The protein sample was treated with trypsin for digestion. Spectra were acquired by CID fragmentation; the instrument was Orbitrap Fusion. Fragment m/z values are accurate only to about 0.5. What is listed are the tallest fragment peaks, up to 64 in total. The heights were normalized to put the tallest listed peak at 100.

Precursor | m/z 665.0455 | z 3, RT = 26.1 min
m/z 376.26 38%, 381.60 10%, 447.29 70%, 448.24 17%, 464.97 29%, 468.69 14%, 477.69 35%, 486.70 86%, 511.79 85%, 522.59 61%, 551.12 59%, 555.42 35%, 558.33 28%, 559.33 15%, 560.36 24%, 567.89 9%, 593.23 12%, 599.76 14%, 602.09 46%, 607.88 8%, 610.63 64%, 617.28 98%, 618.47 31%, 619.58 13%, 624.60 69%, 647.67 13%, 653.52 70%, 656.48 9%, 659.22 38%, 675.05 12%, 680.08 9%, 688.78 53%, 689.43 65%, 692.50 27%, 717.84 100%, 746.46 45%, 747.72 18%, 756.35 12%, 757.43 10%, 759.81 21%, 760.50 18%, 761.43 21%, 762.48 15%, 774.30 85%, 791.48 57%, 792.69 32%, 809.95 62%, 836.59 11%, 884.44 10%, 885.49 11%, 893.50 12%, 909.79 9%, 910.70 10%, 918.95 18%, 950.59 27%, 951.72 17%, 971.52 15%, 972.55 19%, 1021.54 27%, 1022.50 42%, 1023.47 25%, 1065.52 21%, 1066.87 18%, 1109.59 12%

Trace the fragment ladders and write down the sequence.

The 3+ precursor ion, m/z 665.0455, has neutral mass 1992.115 Da.

y series from the C-terminal end, starting value H2O + H+ (19.018):
y1 376.26: +357.24 = K(+229.16)
y2 447.29: +71.03 = A
y3 560.36: +113.07 = L/I
y4 617.28: +56.92 = G
y5 746.46: +129.18 = E
y6 893.50: +147.04 = F
y7 950.59: +57.09 = G
y8 1065.52: +114.93 = D
MH+ minus the last y ion: 927.60 = a gap, left open

b fragments, read from the N-terminus, starting with one proton (1.007):
b 692.50: +691.49 = a gap, left open
b 791.48: +98.98 = V

From b 791.48, y 1065.52 and the neutral mass: 137.13 = H

Combined: [gap 691.49]VHDGFEGLAK[TMT6plex]. These steps give only the mass of each gap. L = Leu or Ile.

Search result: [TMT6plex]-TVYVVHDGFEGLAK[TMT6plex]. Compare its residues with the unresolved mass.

[TMT6plex]-TVYV weighs 691.411, for the gap of 691.49.
The peptide's calculated mass is 1992.109 Da.

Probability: 0.99
Annotation: 717.84 [b11++] | 617.28 [y4] | 774.30 [b12++] | 447.29 [y2] | 624.60 [b9++] | 551.12 [b8++] | 791.48 [b5] | 688.78 [b10++] | 602.09 [y9++] | 746.46 [y5] | 659.22 [precursor-H2O+++] | 376.26 [y1] | 618.47 [y4 iso1] | 464.97 [b6++] | 692.50 [b4] | 950.59 [y7] | 560.36 [y3] | 1065.52 [y8] | 448.24 [y2 iso1] | 951.72 [y7 iso1] | 893.50 [y6] | 680.08 [b10-H2O++]